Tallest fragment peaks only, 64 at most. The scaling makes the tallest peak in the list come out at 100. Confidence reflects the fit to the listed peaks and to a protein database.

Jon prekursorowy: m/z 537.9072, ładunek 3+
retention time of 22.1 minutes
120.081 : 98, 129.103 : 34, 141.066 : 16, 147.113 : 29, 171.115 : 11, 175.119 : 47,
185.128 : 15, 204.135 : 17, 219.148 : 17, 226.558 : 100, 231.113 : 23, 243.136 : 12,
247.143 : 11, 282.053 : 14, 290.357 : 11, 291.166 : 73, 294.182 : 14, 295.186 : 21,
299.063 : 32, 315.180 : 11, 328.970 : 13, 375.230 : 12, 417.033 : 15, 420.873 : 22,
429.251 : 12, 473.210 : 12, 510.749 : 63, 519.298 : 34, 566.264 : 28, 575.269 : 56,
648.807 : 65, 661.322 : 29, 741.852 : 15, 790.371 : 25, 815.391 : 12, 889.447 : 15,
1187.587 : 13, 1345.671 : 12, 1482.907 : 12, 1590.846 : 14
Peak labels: 120.081 [F immonium], 175.119 [y1], 429.251 [y4-NH3], 510.749 [y8++], 566.264 [y9-H2O++], 575.269 [y9++], 648.807 [y10++]
Proposed sequence: EGEFEEREC(cam)ATVR (0.90)
Elemental formula: C65H102N20O26S
Precursor error: +0.2 ppm
Share of listed intensity explained: 34%
Residues the ladder does not order: E1-E3, E6-V12

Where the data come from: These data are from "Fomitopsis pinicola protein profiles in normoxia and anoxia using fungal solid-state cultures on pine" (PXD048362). Organism: Fomitopsis pinicola. Proteins were digested with trypsin. The mass spectrometer used for acquisition was Orbitrap Exploris 480.